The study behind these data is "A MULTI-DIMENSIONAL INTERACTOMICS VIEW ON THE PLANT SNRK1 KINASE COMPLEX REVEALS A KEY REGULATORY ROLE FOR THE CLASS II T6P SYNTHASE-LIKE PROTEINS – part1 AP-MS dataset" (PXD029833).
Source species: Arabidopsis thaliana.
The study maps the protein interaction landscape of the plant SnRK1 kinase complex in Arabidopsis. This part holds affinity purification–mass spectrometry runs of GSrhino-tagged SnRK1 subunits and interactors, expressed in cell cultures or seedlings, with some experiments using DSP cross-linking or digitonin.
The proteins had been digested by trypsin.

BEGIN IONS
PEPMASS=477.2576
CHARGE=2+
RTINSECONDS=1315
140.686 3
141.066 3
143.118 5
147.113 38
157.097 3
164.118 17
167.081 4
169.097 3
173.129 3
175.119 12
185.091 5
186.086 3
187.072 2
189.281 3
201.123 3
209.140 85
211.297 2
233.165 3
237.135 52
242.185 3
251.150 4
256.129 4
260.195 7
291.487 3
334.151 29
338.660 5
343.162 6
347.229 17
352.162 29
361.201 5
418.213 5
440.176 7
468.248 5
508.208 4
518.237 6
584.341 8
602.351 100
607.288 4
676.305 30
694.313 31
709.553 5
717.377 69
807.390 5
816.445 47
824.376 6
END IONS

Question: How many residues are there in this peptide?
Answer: It has 9 residues.

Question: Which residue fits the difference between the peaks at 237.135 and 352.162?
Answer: The spacing comes out at 115.027. That corresponds to aspartate (D), residue mass 115.027.

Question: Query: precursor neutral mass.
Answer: 952.501 Da, calculated as (m/z − 1.00728) × 2.

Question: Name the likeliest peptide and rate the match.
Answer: {"HVDPSASLK": "99%"}

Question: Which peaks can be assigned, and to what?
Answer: 602.351 [y6]; 209.140 [a2]; 717.377 [y7]; 237.135 [b2]; 816.445 [y8]; 147.113 [y1]; 694.313 [b7]; 676.305 [b7-H2O]; 334.151 [b3-H2O]; 352.162 [b3]; 347.229 [y3]; 584.341 [y6-H2O]; 260.195 [y2]; 343.162 [internal PSAS]; 518.237 [b5-H2O]; 185.091 [internal PS]; 338.660 [b7-H2O²⁺]; 468.248 [precursor-H2O²⁺]; 607.288 [b6]; 167.081 [internal PS-H2O]; 256.129 [internal PSA]; 201.123 [y4-NH3²⁺]; 157.097 [internal PS-CO]; 242.185 [y2-H2O]

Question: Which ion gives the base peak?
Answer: m/z: 602.351 | Ion: y6 | Description: the last 6 residues (PSASLK), charge 1+

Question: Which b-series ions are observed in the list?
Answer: b2, b3, b6 and b7.

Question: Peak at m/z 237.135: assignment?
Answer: m/z 237.135 represents b2, namely the first 2 residues (HV), charge 1+.